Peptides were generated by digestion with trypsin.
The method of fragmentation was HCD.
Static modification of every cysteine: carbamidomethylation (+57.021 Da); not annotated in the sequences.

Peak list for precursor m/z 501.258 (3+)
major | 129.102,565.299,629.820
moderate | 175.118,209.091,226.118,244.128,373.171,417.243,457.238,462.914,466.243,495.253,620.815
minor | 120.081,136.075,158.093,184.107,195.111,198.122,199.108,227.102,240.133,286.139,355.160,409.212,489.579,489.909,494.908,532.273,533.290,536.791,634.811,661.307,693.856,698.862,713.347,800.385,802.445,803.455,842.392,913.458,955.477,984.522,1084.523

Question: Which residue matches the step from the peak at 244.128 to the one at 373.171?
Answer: A difference of 129.043 is observed; it matches glutamate (E), residue mass 129.043.

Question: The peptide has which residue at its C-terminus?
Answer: Arginine, i.e. R.

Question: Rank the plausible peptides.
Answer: DKEGAALREDLER, probability 0.99

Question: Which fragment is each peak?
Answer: 175.118 y(1), 417.243 y(3), 532.273 y(4), 661.307 y(5), 409.212 y(6) 2+, 536.791 y(9) 2+, 565.299 y(10) 2+, 629.820 y(11) 2+, 462.914 y(12) 3+, 244.128 b(2), 373.171 b(3), 158.093 y(1)-NH3, 800.385 y(6)-NH3, 457.238 y(7)-NH3 2+, 620.815 y(11)-H2O 2+, 226.118 b(2)-H2O, 227.102 b(2)-NH3, 355.160 b(3)-H2O, 495.253 p-H2O 3+